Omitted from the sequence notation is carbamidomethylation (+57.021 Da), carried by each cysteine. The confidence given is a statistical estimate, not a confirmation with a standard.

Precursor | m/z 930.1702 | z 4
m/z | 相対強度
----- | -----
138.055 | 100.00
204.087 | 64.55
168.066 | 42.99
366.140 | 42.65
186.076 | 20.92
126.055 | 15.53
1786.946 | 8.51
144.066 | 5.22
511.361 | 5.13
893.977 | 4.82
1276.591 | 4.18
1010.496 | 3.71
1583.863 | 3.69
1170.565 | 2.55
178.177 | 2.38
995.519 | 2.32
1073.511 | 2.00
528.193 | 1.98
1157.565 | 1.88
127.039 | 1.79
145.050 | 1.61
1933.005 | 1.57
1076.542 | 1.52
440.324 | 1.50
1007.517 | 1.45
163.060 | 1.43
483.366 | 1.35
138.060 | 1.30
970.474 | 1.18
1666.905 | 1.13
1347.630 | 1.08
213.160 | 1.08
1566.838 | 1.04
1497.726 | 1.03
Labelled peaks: nothing assigned
Possible sequences: unidentified
Neutral mass: 3716.652 Da

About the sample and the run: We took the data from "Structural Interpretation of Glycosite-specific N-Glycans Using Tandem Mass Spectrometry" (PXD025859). The sample: organism: Mus musculus; material: brain; treatment: sialidase. Digest: trypsin. Recorded with HCD fragmentation (instrument: Orbitrap Fusion Lumos).